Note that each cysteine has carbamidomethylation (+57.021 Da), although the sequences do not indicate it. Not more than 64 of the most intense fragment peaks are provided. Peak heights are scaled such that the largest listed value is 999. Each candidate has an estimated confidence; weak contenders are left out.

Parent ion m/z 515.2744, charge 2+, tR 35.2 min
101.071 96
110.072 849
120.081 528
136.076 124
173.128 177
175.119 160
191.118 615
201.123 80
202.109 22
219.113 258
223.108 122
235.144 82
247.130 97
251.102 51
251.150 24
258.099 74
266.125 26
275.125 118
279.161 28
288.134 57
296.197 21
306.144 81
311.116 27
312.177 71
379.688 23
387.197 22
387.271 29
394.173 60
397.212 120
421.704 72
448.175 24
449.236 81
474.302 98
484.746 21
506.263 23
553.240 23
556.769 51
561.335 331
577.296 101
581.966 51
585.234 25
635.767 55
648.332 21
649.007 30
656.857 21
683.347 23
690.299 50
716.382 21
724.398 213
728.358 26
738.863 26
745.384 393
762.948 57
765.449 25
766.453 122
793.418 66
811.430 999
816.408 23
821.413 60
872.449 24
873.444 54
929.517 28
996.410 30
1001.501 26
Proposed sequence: AFSYSSVLR - near certain, 99%
Formula: C47H72N12O14
Precursor mass error: +5.0 ppm
Share of listed intensity explained: 53%
Protein: Zinc finger protein 16 (ZNF16, P17020)
Observed mass: 1028.534 Da
Assigned peaks:
* 120.081 = Imm-F
* 136.076 = Imm-Y
* 175.119 = y1
* 191.118 = a2
* 219.113 = b2
* 223.108 = int(SY-CO)
* 251.102 = int(SY)
* 288.134 = b3-H2O
* 306.144 = b3
* 387.271 = y3
* 397.212 = y7-H2O^2+
* 474.302 = y4
* 506.263 = p-H2O^2+
* 561.335 = y5
* 724.398 = y6
* 793.418 = y7-H2O
* 811.430 = y7

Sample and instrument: The sample was taken from Homo sapiens. Recorded for this sample: strain: U2OS; material: cells; extract: SUMO-modified peptides enriched; method: Q Exactive HF, fractionated; fraction: fraction 5. The proteins had been digested by trypsin. Ion dissociation was performed by HCD.